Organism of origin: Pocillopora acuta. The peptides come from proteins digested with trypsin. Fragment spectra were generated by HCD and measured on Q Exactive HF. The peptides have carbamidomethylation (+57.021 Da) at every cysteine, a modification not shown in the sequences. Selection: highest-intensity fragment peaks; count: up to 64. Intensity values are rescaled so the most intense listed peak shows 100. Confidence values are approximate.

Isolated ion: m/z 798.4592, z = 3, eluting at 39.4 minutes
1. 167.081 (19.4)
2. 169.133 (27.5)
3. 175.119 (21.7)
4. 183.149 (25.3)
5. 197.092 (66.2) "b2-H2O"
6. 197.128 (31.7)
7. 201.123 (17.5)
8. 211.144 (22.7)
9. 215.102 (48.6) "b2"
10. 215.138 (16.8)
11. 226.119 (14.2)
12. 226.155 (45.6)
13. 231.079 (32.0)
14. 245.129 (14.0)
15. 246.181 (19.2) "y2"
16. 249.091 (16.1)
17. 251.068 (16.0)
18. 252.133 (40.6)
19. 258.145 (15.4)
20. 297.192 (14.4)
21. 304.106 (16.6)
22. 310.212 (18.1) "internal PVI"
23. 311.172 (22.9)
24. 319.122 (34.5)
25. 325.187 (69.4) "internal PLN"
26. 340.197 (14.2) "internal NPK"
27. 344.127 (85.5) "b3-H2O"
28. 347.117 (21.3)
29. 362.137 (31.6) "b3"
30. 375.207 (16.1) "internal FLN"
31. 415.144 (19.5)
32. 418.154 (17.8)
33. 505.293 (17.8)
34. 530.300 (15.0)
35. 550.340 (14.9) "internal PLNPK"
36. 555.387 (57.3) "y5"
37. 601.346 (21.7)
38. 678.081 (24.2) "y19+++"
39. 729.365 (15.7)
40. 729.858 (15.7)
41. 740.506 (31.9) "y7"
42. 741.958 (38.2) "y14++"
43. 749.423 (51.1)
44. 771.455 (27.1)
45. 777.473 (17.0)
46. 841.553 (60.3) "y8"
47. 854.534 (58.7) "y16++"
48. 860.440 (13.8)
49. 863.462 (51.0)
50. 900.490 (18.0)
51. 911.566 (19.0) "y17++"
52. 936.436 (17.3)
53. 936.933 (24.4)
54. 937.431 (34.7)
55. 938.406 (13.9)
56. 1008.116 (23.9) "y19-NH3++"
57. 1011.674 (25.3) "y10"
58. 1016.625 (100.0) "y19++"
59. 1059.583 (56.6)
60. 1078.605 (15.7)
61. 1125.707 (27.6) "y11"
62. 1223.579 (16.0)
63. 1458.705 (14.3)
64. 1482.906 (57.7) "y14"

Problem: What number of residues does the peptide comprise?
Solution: It contains 22 residues.

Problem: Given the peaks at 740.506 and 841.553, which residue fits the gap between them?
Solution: The distance between the peaks is 101.047, which fits the residue mass of threonine (T), 101.048.

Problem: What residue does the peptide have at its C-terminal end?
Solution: Lysine, written K.

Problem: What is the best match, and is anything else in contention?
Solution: [Acetyl]-ATM[Oxidation]PLNPKPFLNGLTGKPVIVK
Certainty: 0.99
Close rivals: nothing close